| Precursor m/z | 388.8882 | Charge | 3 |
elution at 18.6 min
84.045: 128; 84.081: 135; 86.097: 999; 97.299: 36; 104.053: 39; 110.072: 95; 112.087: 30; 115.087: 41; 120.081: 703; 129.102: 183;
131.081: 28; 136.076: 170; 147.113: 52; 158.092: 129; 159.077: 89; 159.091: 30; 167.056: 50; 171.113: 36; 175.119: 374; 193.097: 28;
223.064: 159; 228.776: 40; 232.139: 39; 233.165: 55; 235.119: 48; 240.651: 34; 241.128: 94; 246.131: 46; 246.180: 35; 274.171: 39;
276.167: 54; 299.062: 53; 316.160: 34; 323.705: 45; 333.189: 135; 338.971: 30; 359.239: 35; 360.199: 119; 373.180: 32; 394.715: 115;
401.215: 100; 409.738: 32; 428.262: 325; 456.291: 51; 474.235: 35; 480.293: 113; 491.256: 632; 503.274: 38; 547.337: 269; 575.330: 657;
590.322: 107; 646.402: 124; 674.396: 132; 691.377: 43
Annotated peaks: 175.119 -> y1 +R | 276.167 -> y2 +T | 333.189 -> y3 +G | 491.256 -> y5 +TG | 246.131 -> y5(2+) | 590.322 -> y6 +V | 428.262 -> b4 | 575.330 -> b5 +F | 674.396 -> b6 +V | 158.092 -> y1-NH3 | 316.160 -> y3-NH3 | 373.180 -> y4-NH3 | 474.235 -> y5-NH3 | 360.199 -> y7-H2O(2+) | 241.128 -> b2-NH3 | 547.337 -> a5 | 646.402 -> a6 | 131.081 -> int. TG-CO | 159.077 -> int. TG | 171.113 -> int. VA | 112.087 -> Imm-R-NH3 | 120.081 -> Imm-F
Match: TRVAFVTGGTR
Probability correct: 99%
Next best: none
Mods: none | Chemical formula: C50H85N17O15 | Calculated monoisotopic mass: 1163.6411 Da | Precursor mass error: +1.4 ppm | Share of listed intensity explained: 58% | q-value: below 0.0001 | Protein's organism: Caulobacter vibrioides | Observed mass: 1163.643 Da | Residues whose order the peaks leave open: T1-A4, T7-G8

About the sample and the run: The sample is from Caulobacter vibrioides. The protease here was trypsin. The instrument in this experiment was Q Exactive Plus; ions were fragmented by HCD.